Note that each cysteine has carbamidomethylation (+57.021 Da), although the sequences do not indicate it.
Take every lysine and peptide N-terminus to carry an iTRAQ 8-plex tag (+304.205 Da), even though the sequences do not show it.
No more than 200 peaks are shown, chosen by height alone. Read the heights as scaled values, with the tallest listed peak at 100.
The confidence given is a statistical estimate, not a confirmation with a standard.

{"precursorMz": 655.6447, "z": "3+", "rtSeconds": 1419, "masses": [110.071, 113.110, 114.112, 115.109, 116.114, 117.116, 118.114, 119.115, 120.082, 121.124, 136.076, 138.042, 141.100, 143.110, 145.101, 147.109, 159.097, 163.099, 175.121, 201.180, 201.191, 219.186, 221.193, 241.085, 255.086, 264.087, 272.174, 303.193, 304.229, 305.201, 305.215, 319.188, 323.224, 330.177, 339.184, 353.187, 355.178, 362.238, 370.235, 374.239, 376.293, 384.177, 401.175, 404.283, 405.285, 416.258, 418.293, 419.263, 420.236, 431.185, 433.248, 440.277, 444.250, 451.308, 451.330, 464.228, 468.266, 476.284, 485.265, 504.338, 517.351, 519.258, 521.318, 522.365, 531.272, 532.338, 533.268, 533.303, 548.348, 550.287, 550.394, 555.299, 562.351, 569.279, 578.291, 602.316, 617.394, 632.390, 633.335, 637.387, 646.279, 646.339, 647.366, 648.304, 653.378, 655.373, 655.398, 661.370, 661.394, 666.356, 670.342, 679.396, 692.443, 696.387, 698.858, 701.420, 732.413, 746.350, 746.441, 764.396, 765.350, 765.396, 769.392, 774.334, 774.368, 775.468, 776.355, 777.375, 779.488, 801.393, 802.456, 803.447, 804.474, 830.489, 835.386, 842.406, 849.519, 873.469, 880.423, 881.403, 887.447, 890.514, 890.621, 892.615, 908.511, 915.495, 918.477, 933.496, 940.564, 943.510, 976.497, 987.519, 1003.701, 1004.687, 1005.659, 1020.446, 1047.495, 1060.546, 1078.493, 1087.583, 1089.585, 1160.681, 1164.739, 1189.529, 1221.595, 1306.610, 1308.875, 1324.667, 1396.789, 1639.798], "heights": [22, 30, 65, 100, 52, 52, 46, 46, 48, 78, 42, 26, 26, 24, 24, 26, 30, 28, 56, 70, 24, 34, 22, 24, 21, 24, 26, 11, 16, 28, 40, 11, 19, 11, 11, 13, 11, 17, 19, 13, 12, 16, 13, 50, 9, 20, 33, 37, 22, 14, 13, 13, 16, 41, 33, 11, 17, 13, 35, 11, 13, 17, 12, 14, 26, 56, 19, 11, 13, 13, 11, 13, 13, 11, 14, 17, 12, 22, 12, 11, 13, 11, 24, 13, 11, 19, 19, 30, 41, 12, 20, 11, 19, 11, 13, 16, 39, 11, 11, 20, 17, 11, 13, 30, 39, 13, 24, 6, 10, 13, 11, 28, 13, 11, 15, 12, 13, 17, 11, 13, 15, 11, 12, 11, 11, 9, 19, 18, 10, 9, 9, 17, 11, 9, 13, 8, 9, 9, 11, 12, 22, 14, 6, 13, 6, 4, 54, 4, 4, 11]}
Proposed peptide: VQEAADCLGADCVPR (confidence 0.99)
Modified residues: only the fixed ones; Precursor mass error: -14.0 ppm; Bonds covered: 11 of 14; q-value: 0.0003; Stretches of unproven order: G9-D11, C12-V13
Interpreted peaks: 115.109 tag reporter, 114.112 tag reporter, 532.338 b2, 175.121 y1, 116.114 tag reporter, 117.116 tag reporter, 404.283 b1, 118.114 tag reporter, 119.115 tag reporter, 661.394 b3, 305.215 tag ion, 732.413 b4, 774.368 y7, 113.110 tag reporter, 803.447 b5, 272.174 y2, 531.272 y4, 918.477 b6, 887.447 y8, 775.468 a5, 376.293 a1, 504.338 a2, 1047.495 y9, 405.285 b1 13C

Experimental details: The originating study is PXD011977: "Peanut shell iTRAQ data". Sample species: Arachis hypogaea. Proteolysis was carried out with trypsin. MS used: TripleTOF 5600.